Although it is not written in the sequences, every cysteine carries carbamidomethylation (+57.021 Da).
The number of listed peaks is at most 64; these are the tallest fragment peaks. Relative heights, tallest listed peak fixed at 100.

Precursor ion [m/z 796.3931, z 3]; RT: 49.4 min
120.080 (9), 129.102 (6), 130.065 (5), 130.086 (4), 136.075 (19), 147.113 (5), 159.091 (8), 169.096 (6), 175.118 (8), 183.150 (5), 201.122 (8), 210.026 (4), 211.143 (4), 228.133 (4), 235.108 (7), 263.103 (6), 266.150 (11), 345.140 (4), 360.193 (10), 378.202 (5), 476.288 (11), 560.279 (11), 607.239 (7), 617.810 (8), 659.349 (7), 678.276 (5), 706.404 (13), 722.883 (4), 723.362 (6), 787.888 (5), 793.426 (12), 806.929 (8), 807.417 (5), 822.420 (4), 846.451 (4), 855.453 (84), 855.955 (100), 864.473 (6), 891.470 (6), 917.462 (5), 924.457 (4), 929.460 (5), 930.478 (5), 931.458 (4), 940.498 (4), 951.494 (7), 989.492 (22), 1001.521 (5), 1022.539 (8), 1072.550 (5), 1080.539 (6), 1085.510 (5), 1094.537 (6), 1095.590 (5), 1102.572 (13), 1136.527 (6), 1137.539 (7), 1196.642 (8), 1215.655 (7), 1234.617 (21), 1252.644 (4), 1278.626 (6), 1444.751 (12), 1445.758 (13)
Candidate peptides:
1) DFTNEAPPAPLPDASASPLSPHR: 0.99
Modified residues: none; Mass error: +0.9 ppm; Bonds covered: 12 of 22; Protein match: Myosin phosphatase Rho-interacting protein (MPRIP, Q6WCQ1); Protein positions: 346-368; Neutral mass: 2386.157 Da
Peak labels:
120.080 9 immonium F
129.102 6 unknown
130.065 5 unknown
130.086 4 unknown
136.075 19 unknown
147.113 5 unknown
159.091 8 unknown
169.096 6 unknown
175.118 8 y1
183.150 5 unknown
201.122 8 unknown
210.026 4 unknown
211.143 4 unknown
228.133 4 unknown
235.108 7 a2
263.103 6 b2
266.150 11 int(APP)
345.140 4 int(TNE)
360.193 10 unknown
378.202 5 unknown
476.288 11 int(PPAPL)
560.279 11 y11-18^2+
607.239 7 b5
617.810 8 y12^2+
659.349 7 unknown
678.276 5 b6
706.404 13 y6
722.883 4 y14^2+
723.362 6 unknown
787.888 5 unknown
793.426 12 y7
806.929 8 y16^2+
807.417 5 unknown
822.420 4 unknown
846.451 4 y8-18
855.453 84 y17^2+
855.955 100 y17^2+ 13C
864.473 6 y8
891.470 6 unknown
917.462 5 unknown
924.457 4 unknown
929.460 5 unknown
930.478 5 unknown
931.458 4 unknown
940.498 4 unknown
951.494 7 y9
989.492 22 unknown
1001.521 5 unknown
1022.539 8 y10
1072.550 5 unknown
1080.539 6 unknown
1085.510 5 unknown
1094.537 6 unknown
1095.590 5 unknown
1102.572 13 unknown
1136.527 6 b11-17
1137.539 7 b11-17 13C
1196.642 8 unknown
1215.655 7 unknown
1234.617 21 y12
1252.644 4 unknown
1278.626 6 unknown
1444.751 12 y14
1445.758 13 y14 13C

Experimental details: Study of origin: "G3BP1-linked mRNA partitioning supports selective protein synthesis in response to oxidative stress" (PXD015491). The sample material stems from Homo sapiens. The study asks how the stress granule nucleator G3BP1 partitions mRNAs and proteins under arsenite-induced oxidative stress in prostate cancer PC-3 cells. For proteomics, APEX proximity labelling compared heavy SILAC cells expressing APEX-G3BP1 with light SILAC cells expressing empty APEX vector, with or without arsenite. Biotinylated proteins were pulled down with streptavidin and the light and heavy samples were mixed per run. The sample: strain: PC-3; material: cells; extract: streptavidin pull-down of APEX-biotinylated proteins; silac mix: light empty-vector APEX control and heavy APEX-G3BP1. Protease: trypsin. The spectra come from Orbitrap Fusion Lumos, and fragmentation was by HCD.